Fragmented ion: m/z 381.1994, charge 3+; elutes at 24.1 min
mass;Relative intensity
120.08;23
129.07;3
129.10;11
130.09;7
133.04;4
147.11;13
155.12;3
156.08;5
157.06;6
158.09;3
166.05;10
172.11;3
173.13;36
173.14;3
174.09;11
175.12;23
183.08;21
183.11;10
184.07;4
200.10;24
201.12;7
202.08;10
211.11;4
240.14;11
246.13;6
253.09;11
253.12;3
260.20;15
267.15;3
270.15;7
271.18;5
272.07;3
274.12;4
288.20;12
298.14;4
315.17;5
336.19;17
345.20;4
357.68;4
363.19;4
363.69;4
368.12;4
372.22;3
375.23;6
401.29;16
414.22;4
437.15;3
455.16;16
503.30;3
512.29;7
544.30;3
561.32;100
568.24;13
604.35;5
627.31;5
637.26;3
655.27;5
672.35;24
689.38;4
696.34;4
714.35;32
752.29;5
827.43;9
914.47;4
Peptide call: INSLSDHDLK
Conf.: 0.99
Modifications: none | Elemental formula: C48H80N14O18 | Measured neutral mass: 1140.576 Da | Order not fixed by the main ion series: I1-N2
Annotation:
  129.10 y1-18
  130.09 y1-17
  147.11 y1
  211.11 b2-17
  260.20 y2
  298.14 b3-17
  315.17 b3
  357.68 y6^2
  375.23 y3
  414.22 y7^2
  512.29 y4
  627.31 y5
  696.34 y6-18
  714.35 y6
  827.43 y7
  914.47 y8

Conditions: Protease: trypsin. The mass spectrometer used was Orbitrap Exploris 480, with HCD as the fragmentation method.